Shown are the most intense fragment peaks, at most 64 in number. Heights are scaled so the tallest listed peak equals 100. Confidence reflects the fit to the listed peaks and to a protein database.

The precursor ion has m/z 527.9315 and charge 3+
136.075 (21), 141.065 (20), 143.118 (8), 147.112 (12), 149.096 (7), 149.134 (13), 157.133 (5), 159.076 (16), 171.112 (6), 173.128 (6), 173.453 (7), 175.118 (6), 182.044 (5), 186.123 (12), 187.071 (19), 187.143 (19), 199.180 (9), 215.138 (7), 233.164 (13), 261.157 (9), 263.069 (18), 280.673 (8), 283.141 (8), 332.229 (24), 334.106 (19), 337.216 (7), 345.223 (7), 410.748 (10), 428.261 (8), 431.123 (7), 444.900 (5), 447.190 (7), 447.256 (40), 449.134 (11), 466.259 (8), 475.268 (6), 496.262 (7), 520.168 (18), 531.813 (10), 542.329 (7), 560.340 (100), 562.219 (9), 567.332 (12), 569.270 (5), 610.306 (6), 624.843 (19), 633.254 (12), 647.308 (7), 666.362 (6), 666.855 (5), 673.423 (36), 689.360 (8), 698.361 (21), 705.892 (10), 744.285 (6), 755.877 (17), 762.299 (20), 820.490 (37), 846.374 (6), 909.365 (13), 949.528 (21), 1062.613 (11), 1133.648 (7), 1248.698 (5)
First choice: ADM[Oxidation]DALEFIIDGKK [very high]
Chemical formula: C69H112N16O24S; Theoretical neutral mass: 1580.7756 Da; Intensity explained: 73%; Backbone bonds with an ion: 12 of 13; Protein match: Amidohydrolase (CLOSTASPAR_00579, C0CUD0); Protein positions: 73-86; Taxon: [Clostridium] asparagiforme; Stretches of unproven order: G12-K13
Explained peaks:
147.112 y1
159.076 a2
186.123 GK internal
187.071 b2
233.164 FI-CO internal
261.157 FI internal
263.069 DM[Oxidation] internal
280.673 y5++
332.229 y3
334.106 b3
337.216 y6++
410.748 y7++
431.123 b4-H2O
447.190 M[Oxidation]DAL internal
447.256 y4
449.134 b4
466.259 y8-H2O++
475.268 y8++
520.168 b5
531.813 y9++
542.329 y5-H2O
560.340 y5
567.332 y10++
624.843 y11++
633.254 b6
666.362 y12-CH4SO++
673.423 y6
689.360 y12-H2O++
698.361 y12++
744.285 b7-H2O
755.877 y13++
762.299 b7
820.490 y7
909.365 b8
949.528 y8
1062.613 y9
1133.648 y10

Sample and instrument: Conditions of this sample: material: cell lysate; treatment: vehicle (DMSO); time: 4 h. The sample was digested using trypsin. The experiment used Orbitrap Fusion as its mass spectrometer.